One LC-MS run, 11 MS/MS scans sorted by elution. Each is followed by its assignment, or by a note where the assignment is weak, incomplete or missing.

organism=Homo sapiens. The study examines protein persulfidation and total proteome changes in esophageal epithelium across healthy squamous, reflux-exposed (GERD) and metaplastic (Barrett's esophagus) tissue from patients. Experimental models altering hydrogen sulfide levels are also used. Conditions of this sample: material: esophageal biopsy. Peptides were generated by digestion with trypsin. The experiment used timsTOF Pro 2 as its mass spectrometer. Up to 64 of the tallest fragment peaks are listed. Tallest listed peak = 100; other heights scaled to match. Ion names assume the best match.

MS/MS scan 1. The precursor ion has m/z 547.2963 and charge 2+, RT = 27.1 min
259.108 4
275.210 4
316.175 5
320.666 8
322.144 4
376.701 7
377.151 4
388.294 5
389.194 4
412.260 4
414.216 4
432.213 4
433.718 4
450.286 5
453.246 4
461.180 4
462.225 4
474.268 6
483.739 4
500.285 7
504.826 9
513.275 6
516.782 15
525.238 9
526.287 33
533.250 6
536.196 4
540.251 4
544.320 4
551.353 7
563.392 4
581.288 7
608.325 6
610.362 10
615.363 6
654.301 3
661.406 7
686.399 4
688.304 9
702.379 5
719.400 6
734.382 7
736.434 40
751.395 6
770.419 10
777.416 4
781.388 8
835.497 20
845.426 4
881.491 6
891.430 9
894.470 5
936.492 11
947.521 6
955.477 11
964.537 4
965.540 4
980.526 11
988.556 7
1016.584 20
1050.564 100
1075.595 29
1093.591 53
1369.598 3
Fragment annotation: y2 +KK = 275.21; y3 +L = 388.29; y4 +Y = 551.35; y6 +GQ = 736.43; y7 +V = 835.50; y8 +E = 964.54; y6-NH3 = 719.40; y8-NH3 = 947.52; y8-NH3^2 = 474.27; b5-H2O = 525.24; b6-H2O = 688.30; parent = 1093.59; y8 13C = 965.54
Suggested sequence: EEVGQYLKK
Est. probability: 99%
Precursor mass error: -3.2 ppm
Residues whose order the peaks leave open: G4-Q5

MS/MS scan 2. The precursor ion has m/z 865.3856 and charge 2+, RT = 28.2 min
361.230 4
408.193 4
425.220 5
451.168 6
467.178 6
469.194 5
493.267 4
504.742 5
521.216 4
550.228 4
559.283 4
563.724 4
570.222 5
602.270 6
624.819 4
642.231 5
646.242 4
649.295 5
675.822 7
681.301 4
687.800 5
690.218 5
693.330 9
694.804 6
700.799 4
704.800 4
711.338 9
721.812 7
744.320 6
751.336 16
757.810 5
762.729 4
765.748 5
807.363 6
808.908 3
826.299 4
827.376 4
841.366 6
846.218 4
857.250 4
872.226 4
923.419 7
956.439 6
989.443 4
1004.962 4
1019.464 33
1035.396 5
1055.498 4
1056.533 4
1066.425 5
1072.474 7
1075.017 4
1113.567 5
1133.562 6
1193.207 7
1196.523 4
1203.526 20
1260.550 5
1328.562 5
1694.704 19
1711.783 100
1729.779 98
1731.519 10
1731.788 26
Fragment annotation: y6 = 807.36; y10 = 1203.53; y10^2 = 602.27; y11 +G = 1260.55; y12^2 +N = 687.80; b7 = 711.34; b9 +PD = 923.42; b7-H2O = 693.33; parent = 1729.78
Suggested sequence: QVQNGPSPDEM[+15.9949]DIQR
Est. probability: 90%
Precursor mass error: -9.9 ppm
Residues whose order the peaks leave open: Q1-Q3, P6-S7, P8-D9, E10-R15

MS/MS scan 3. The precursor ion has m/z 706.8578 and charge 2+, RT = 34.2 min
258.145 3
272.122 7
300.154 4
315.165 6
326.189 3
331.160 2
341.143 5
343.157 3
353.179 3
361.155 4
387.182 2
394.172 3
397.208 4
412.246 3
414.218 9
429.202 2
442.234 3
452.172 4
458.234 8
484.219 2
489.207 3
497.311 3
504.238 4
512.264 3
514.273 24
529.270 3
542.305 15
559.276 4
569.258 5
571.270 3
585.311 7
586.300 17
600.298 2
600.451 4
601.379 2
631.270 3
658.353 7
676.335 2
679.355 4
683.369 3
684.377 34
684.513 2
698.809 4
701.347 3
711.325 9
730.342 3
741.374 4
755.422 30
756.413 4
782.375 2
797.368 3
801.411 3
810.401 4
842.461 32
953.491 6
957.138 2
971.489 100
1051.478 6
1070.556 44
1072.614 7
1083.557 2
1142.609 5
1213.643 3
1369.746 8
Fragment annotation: y5 = 514.27; y6 +A = 585.31; y7 +V = 684.38; y8 +A = 755.42; y9 +S = 842.46; y10 +E = 971.49; y11 +V = 1070.56; b3 +AEA = 272.12; b4 +A = 343.16; b5 +V = 442.23; b6 +E = 571.27; y10-H2O = 953.49; b8-H2O = 711.33; b9-H2O = 810.40; a4 = 315.17; int SAV = 258.15; int AVE = 300.15
Suggested sequence: AEAAVESAVAGPQGR
Est. probability: 99%
Precursor mass error: -3.2 ppm
Residues whose order the peaks leave open: A1-A3, G11-R15

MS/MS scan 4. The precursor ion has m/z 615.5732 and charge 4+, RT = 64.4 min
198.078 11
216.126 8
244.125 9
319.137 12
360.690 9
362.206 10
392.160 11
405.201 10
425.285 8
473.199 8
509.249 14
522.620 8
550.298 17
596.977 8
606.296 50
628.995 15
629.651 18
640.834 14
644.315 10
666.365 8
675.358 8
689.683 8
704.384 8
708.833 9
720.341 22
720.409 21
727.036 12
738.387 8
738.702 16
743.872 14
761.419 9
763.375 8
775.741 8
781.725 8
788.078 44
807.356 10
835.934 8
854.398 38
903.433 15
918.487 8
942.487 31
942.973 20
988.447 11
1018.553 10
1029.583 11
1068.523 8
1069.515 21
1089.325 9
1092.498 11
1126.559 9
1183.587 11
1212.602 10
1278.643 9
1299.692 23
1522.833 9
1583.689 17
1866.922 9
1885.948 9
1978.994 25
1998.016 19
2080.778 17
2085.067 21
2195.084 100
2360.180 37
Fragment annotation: b18 = 1998.02; b19 +S = 2085.07
Suggested sequence: FIFLTTAVTNSARLMEAMSEVK
Est. probability: 45%
Other contenders: VFQSLPHENKPLTLSNYQTNK picked at isotope +1 (confidence 20%); something else (confidence 35%)
More than one sequence is compatible with the scan.

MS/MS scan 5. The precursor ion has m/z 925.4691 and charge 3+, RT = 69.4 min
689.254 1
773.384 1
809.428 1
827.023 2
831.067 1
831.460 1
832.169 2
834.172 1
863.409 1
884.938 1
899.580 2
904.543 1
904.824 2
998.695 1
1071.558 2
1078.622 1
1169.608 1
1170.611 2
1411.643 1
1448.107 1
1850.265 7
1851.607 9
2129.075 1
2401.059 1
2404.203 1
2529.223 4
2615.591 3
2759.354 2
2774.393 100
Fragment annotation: y13^2 = 773.38; y20 = 2404.20; b14^2 = 809.43; b22 = 2529.22; parent = 2774.39
Suggested sequence: VALSNM[+15.9949]NVIDRKPYPDDENLVEVK
Est. probability: 60%
Other contenders: something else (confidence 40%)

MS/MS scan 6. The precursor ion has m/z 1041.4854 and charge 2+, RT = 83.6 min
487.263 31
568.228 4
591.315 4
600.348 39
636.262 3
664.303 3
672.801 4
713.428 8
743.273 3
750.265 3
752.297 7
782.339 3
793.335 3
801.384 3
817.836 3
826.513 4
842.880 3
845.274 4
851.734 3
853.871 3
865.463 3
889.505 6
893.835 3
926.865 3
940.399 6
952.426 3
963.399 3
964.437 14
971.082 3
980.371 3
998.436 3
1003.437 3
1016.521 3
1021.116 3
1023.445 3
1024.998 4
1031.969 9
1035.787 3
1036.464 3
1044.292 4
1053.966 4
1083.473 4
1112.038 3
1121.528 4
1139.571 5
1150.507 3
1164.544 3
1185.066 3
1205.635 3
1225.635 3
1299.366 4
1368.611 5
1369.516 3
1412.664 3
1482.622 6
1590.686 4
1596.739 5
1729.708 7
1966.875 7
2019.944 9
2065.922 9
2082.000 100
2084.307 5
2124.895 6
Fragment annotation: y5 = 487.26; y6 +L = 600.35; y7 +I = 713.43; y8 +L = 826.51; b8 = 980.37; b12 = 1482.62
Suggested sequence: NLEYDDETM[+15.9949]ELILPSGAR
Est. probability: 90%
Precursor mass error: -2.9 ppm
Residues whose order the peaks leave open: N1-T8, M9-E10, P14-R18

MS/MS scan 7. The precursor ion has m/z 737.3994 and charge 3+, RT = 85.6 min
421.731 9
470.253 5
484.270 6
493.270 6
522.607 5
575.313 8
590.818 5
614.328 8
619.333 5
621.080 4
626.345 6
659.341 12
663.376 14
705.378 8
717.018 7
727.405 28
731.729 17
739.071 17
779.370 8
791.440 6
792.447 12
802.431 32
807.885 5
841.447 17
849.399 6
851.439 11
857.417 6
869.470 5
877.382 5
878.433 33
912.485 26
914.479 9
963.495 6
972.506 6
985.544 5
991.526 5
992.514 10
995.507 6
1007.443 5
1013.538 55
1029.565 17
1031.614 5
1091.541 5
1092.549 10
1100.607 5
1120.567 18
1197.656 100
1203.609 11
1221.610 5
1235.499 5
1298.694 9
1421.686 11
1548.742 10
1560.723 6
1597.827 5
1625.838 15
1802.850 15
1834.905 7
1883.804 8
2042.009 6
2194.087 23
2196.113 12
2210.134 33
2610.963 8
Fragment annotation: y5 = 575.31; y7 +NL = 802.43; y9 +NI = 1029.57; y10 +A = 1100.61; y11 +P = 1197.66; y12 +T = 1298.69; b6 = 614.33; b7 +I = 727.41; b8 +N = 841.45; b9 +A = 912.49; b10 +T = 1013.54; y11-NH3^2 = 590.82; y17-NH3^2 = 869.47; b10-H2O = 995.51; a10 = 985.54; parent-NH3^3 = 731.73
Suggested sequence: TRTPASINATPANINLADLTR
Est. probability: 90%
Precursor mass error: -2.3 ppm
Residues whose order the peaks leave open: T1-S6, N13-I14, N15-L16, A17-R21

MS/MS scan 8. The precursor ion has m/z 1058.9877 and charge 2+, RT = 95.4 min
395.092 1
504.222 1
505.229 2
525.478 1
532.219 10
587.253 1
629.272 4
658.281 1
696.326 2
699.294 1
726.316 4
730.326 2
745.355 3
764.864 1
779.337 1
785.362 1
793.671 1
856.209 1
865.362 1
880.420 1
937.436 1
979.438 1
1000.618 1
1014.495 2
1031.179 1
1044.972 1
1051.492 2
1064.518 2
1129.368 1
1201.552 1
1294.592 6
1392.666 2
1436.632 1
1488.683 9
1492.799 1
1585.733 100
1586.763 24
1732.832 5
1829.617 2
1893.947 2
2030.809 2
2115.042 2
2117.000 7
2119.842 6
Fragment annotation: y9 = 880.42; y13 = 1294.59; y14^2 +P = 696.33; y15 +P = 1488.68; y16 +P = 1585.73; y17 +F = 1732.83; b4 = 532.22; b5 +P = 629.27; b6 +P = 726.32; a4 = 504.22
Suggested sequence: [-17.0265]-QSWFPPPPPGYNASSSTGTR
Est. probability: 90%
Precursor mass error: -2.0 ppm
Residues whose order the peaks leave open: Q1-W3, P8-Y11, N12-R20

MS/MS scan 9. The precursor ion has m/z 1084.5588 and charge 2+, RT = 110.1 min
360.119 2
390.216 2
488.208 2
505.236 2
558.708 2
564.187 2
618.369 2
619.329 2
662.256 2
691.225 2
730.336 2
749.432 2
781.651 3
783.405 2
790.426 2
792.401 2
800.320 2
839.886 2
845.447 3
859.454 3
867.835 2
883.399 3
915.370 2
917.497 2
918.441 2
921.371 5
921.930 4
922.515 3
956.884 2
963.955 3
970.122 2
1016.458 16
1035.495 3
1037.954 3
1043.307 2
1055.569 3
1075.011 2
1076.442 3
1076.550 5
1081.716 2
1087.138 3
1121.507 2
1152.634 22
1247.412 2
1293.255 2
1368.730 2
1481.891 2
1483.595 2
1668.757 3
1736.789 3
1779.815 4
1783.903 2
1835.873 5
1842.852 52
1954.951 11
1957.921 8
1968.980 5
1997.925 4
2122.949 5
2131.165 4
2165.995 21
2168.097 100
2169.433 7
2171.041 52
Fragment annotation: y4 = 505.24; y7 +NLL = 845.45; y10 +PPL = 1152.63; y16 = 1842.85; y16^2 = 921.93; b9 = 1016.46; y4-NH3 = 488.21; parent = 2168.10; int PM[+15.9949]D = 360.12; int PM[+15.9949]DDSE = 691.23
Suggested sequence: LVLPM[+15.9949]DDSEPPLNLLDNTR
Est. probability: 90%
Precursor mass error: +9.2 ppm
Residues whose order the peaks leave open: L1-L3, P4-E9, P10-L12, N13-L15, D16-R19

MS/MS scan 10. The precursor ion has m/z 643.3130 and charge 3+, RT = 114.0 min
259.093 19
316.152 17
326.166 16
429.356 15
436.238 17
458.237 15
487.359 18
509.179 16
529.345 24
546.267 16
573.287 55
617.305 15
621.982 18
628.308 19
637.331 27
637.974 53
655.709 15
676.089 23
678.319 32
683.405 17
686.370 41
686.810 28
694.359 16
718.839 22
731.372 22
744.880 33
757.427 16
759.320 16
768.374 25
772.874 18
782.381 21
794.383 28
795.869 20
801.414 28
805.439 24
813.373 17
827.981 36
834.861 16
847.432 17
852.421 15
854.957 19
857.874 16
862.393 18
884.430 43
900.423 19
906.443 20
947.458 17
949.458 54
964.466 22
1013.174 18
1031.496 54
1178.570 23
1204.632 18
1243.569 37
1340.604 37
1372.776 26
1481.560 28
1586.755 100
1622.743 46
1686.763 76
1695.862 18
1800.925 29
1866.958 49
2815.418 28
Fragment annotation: y3 +NFR = 436.24; y4 +H = 573.29; y6 +DL = 801.41; y13 = 1686.76; y14^2 +L = 900.42; b6 = 686.37; b11^2 = 678.32; y7-CH4SO = 884.43; y9-CH4SO = 1178.57; y13-H2O^2 = 834.86; parent-CH4SO^3 = 621.98; parent^2 = 964.47
Suggested sequence: KLSVEEFFM[+15.9949]DLHNFR
Est. probability: 90%
Precursor mass error: -6.6 ppm
Residues whose order the peaks leave open: S3-E6, F7-M9, D10-L11, N13-R15

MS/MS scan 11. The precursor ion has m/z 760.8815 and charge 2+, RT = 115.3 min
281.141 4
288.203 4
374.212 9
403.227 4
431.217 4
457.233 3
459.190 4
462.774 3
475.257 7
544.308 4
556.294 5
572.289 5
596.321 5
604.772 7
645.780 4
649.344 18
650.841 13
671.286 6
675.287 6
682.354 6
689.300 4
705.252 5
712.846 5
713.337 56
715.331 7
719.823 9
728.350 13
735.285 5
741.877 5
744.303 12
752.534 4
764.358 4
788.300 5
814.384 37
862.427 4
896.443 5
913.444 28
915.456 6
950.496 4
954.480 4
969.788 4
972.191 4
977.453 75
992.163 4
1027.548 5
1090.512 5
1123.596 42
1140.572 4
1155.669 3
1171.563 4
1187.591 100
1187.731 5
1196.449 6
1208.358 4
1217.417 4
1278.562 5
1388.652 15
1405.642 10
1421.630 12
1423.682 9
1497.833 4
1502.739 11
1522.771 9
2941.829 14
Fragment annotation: y5 = 713.34; y6 +T = 814.38; y7 +Y = 977.45; y8 +I = 1090.51; y9 +P = 1187.59; y10^2 +I = 650.84; b5 = 544.31; y5-CH4SO = 649.34
Suggested sequence: GYIPIYTPFFM[+15.9949]R
Est. probability: 90%
Precursor mass error: -3.2 ppm
Residues whose order the peaks leave open: G1-Y2, P8-R12